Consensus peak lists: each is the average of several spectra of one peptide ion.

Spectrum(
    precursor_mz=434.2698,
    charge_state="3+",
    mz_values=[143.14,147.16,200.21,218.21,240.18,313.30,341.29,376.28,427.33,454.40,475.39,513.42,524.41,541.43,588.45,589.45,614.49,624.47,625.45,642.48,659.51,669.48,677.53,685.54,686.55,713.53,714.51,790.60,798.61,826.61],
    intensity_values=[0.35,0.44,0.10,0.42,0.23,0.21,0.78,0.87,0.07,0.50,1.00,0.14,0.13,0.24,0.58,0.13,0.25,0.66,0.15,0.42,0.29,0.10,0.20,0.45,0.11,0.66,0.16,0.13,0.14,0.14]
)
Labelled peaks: y1 (147.16); y2 (218.21); y4 (376.28); y5 (475.39); y6 (588.45); y7 (659.51); b3 (341.29); b4 (454.40); b5 (541.43); b6 (642.48); b7 (713.53); b8 (826.61); y2-H2O (200.21); b5-NH3 (524.41); b6-H2O (624.47); a5 (513.42); y6 isotope (589.45); b6-H2O isotope (625.45); b7 isotope (714.51)
Matches: {"RLAISTAIVSAAK": 0.99}
Elemental formula: C57H105N17O17 | Theoretical neutral mass: 1299.7874 Da | Bonds covered: 9 of 12 | Residues the ladder does not order: R1-A3, S10-A11

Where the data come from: Taxonomy: Zea mays. Fragmentation type: HCD. Low-resolution MS/MS; allow 0.5 m/z on fragment masses.